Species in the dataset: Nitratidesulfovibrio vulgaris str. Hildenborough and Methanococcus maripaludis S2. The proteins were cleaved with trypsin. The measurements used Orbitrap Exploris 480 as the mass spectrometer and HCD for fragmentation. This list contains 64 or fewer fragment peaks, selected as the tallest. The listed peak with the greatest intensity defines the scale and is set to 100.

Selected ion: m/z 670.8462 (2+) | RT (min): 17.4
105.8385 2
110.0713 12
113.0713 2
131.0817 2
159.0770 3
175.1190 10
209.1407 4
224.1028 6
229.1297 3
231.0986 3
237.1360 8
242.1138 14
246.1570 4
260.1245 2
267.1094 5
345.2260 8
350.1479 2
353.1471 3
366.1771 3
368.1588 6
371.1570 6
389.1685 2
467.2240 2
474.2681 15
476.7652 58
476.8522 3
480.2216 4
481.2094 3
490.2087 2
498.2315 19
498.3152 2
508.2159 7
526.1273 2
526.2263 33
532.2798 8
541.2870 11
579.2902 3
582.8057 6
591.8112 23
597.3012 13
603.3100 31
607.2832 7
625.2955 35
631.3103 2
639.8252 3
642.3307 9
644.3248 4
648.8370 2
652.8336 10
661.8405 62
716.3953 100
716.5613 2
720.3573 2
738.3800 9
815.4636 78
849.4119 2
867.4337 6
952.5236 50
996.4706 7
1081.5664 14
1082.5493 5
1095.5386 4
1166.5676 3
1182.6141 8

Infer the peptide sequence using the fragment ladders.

Precursor: m/z 670.8462; charge: 2+; neutral mass: 1339.678 Da.

y ladder, read from the C-terminal end, beginning with water plus a proton (19.018):
y1 175.1190: +156.1012 = R
y2 246.1570: +71.0380 = A
y3 345.2260: +99.0690 = V
y4 474.2681: +129.0421 = E
y5 603.3100: +129.0419 = E
y6 716.3953: +113.0853 = L/I
y7 815.4636: +99.0683 = V
y8 952.5236: +137.0600 = H
y9 1081.5664: +129.0428 = E
y10 1182.6141: +101.0477 = T
Whole peptide (MH+) minus the last y ion: 158.07 = possibly A + S, or G + T (order not shown)

Start at 1.007 (a proton) and follow the b series from the N-terminus:
b2 159.0770: +158.0697 = possibly A + S, or G + T (order not shown)
b3 260.1245: +101.0475 = T
b4 389.1685: +129.0440 = E
b5 526.2263: +137.0578 = H
b6 625.2955: +99.0692 = V
b7 738.3800: +113.0845 = L/I
b9 996.4706: +258.0906 = perhaps E + E
b10 1095.5386: +99.0680 = V
b11 1166.5676: +71.0290 = A
From the last b ion to the whole peptide (MH+, less water): 156.11 = R

The steps fix <gap 158.0697>TEHVLEEVAR, where a mass stands for residues that they leave open. Any L could be I.

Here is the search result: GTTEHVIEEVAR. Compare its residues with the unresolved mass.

- GT: calculated 158.069, observed 158.0697
Peptide mass: 1339.673 Da (calculated).

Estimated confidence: 0.99
Fragment ions: 716.3953 y6 | 815.4636 y7 | 661.8405 p-H2O++ | 476.7652 y8++ | 952.5236 y8 | 625.2955 b6 | 526.2263 b5 | 603.3100 y5 | 591.8112 y10++ | 498.2315 a5 | 474.2681 y4 | 242.1138 b3-H2O | 1081.5664 y9 | 597.3012 a6 | 110.0713 immonium H | 541.2870 y9++ | 175.1190 y1 | 738.3800 b7 | 642.3307 y11++ | 237.1360 internal-HV | 1182.6141 y10 | 345.2260 y3 | 532.2798 y9-H2O++ | 607.2832 b6-H2O | 996.4706 b9 | 508.2159 b5-H2O | 582.8057 y10-H2O++ | 371.1570 b4-H2O | 368.1588 internal-TEH | 267.1094 internal-EH | 246.1570 y2 | 1095.5386 b10 | 209.1407 internal-HV-CO | 159.0770 b2 | 229.1297 y2-NH3 | 366.1771 internal-EHV | 1166.5676 b11 | 231.0986 internal-TE | 389.1685 b4 | 467.2240 internal-TEHV | 260.1245 b3 | 131.0817 a2 | 350.1479 internal-TEH-H2O | 849.4119 b8-H2O